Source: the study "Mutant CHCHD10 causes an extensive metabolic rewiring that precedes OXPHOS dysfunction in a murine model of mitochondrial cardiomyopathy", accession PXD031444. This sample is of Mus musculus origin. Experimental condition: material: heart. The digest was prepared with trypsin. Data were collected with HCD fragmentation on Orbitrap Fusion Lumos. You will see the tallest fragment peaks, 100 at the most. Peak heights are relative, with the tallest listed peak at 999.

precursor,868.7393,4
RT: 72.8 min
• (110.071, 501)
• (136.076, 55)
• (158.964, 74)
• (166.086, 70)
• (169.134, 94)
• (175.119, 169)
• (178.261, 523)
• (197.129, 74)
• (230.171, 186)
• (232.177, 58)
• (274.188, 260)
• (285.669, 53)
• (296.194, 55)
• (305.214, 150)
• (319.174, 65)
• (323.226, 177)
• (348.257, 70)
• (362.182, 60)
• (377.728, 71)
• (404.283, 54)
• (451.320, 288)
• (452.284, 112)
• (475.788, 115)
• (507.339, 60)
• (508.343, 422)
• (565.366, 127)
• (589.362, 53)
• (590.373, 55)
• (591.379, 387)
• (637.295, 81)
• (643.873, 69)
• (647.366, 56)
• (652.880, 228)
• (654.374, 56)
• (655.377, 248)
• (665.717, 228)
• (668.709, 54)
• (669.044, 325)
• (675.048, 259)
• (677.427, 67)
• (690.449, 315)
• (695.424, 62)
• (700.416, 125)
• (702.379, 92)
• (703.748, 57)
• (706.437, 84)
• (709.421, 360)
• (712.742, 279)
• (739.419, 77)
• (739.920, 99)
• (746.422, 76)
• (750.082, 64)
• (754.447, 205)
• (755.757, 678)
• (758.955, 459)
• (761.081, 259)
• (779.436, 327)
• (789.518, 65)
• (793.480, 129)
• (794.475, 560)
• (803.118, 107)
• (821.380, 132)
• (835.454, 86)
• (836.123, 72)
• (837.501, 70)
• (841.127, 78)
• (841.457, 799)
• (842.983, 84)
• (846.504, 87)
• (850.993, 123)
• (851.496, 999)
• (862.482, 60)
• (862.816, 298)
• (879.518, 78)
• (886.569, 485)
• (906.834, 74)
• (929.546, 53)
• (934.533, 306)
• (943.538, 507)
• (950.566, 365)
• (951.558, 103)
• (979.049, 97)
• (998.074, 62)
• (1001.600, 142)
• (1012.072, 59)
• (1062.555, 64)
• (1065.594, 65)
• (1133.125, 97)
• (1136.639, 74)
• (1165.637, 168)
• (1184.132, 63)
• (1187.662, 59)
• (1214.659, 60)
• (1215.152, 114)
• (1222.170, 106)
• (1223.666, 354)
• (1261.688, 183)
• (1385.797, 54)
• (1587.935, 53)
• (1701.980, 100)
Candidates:
* [+304.2071]-VTDRNITLSLVANPSHLEAADPVVM[+15.9949]GK[+304.2071] - 0.99
Modifications: a TMTpro tag on the N-terminus, oxidation on M25 and a TMTpro tag on K27; Elemental formula: C139[13C]14H257N37[15N]4O47S; Mass error: +6.6 ppm; Backbone bonds with an ion: 17 of 26; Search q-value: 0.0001; Neutral mass: 3470.928 Da; Residues whose order the peaks leave open: T2-S9, P14-S15, P22-V23
Peak identities: 851.496 b13++, 841.457 b21+++, 755.757 b18+++, 794.475 b12++, 943.538 b15++, 110.071 imm(H), 886.569 y6-CH4SO+, 758.955 b11++, 508.343 y2+, 591.379 y3-CH4SO+, 950.566 y6+, 709.421 b10++, 779.436 b19+++, 690.449 y4-CH4SO+, 934.533 b15-H2O++, 451.320 y1+, 712.742 b17+++, 675.048 b16+++, 655.377 y3+, 652.880 b9++, 754.447 y4+, 1261.688 b21++, 305.214 tag ion, 1001.600 y7-CH4SO+, 700.416 b10-H2O++, 475.788 y6++, 803.118 b20+++, 1701.980 b13+, 1133.125 b18++, 169.134 internal-PV-CO, 842.983 b13-NH3++, 197.129 internal-PV, 906.834 b23+++, 1136.639 y8+, 377.728 y4++, 643.873 b9-H2O++, 1065.594 y7+, 789.518 y5-CH4SO+, 1012.072 b16++, 404.283 b1+, 1385.797 y11-CH4SO+, 1587.935 b12+